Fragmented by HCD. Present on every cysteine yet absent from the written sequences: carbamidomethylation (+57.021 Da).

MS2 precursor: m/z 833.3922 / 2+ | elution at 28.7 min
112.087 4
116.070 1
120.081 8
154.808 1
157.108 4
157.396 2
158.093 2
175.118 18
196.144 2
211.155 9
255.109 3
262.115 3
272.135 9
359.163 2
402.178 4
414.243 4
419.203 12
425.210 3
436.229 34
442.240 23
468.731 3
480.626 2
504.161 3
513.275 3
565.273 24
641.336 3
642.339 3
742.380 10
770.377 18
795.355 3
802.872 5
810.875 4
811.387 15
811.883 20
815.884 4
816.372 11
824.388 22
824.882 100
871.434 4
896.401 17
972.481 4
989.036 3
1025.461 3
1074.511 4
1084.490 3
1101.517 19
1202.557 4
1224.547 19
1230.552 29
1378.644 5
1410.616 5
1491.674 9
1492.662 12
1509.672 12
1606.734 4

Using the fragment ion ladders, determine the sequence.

A neutral mass of 1664.770 Da follows from the precursor at m/z 833.3922 with charge 2+.

y ions in order from the C-terminus, measured from water plus a proton (19.018):
y1 175.118: +156.100 = R
y3 436.229: +261.111 = a gap that fits F + N (order open)
y4 565.273: +129.044 = E
y6 795.355: +230.082 = a gap that fits E + T (order open)
y7 896.401: +101.046 = T
y8 1025.461: +129.060 = E
y10 1224.547: +199.086 = a gap that fits A + Q (order open)
y(n) 1410.616: +186.069 = a gap that fits W, or A + D, or E + G (order open)
y(n) 1509.672: +99.056 = V
MH+ exceeds the last y ion by 156.11, corresponding to R

b ladder from the N-terminus, baseline proton = 1.007:
b(n) 442.240: +441.233 = a gap, not read here
b(n) 513.275: +71.035 = A
b(n) 641.336: +128.061 = Q
b(n) 770.377: +129.041 = E
b(n) 871.434: +101.057 = T
b(n) 972.481: +101.047 = T
b(n) 1101.517: +129.036 = E
b(n) 1230.552: +129.035 = E
b(n) 1491.674: +261.122 = a gap that fits F + N (order open)
MH+ minus water minus the last b ion: 156.09 = R

So far the sequence reads RV[186.069 Da]AQETTEE[261.122 Da]R, with masses in place of the unread parts.

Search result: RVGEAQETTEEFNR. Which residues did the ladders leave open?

- GE: calculated 186.064, observed 186.069
- FN: calculated 261.111, observed 261.122
The peptide's calculated mass is 1664.775 Da.

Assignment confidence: 99%
Peak identities: 175.118 y1; 436.229 y3; 565.273 y4; 795.355 y6; 896.401 y7; 1025.461 y8; 1224.547 y10; 1410.616 y12; 1509.672 y13; 442.240 b4; 513.275 b5; 641.336 b6; 770.377 b7; 871.434 b8; 972.481 b9; 1101.517 b10; 1230.552 b11; 1491.674 b13; 157.108 y1-H2O; 158.093 y1-NH3; 272.135 y2-NH3; 419.203 y3-NH3; 1492.662 y13-NH3; 425.210 b4-NH3; 1084.490 b10-NH3; 414.243 a4; 742.380 a7; 1202.557 a11; 824.388 precursor-H2O²⁺; 824.882 precursor-NH3²⁺; 112.087 R-NH3 immonium; 120.081 F immonium